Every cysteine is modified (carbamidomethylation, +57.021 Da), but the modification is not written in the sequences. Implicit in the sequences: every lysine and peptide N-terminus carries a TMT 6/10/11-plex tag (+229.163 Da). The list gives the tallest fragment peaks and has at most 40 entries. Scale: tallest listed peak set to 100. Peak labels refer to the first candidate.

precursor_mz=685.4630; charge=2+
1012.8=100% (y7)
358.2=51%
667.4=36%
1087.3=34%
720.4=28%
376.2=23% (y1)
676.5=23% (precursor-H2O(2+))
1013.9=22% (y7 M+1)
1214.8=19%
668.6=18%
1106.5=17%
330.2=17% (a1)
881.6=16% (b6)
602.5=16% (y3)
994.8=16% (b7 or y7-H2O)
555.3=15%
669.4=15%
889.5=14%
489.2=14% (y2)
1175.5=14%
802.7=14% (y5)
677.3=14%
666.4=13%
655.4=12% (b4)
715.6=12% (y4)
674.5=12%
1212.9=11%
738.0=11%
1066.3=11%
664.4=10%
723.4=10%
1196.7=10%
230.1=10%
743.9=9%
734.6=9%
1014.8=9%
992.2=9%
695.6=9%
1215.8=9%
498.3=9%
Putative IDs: {"QPLSLLLK": "confident, 99%"}
Chemical formula: C59[13C]8H118N12[15N]2O15 | Precursor error: +0.3 ppm | Intensity explained: 40% | Backbone bonds with an ion: 6 of 7 | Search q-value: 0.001 | Organism: Homo sapiens | Observed mass: 1368.911 Da | Order not shown by the fragments: P2-L3

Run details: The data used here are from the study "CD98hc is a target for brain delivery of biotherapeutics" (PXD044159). The specimen is from Homo sapiens. Brain capillaries lysed in DDM buffer, sonicated, reduced/alkylated, TCA-precipitated, LysC/trypsin digested, TMT 10-plex labelled, pooled, high-pH reversed-phase fractionated into 8 fractions; LC-MS2/MS3 on Orbitrap Fusion. Protein digestion was performed with trypsin. Setup: Orbitrap Fusion, CID. Fragments were measured at unit resolution, so match them within 0.5 m/z.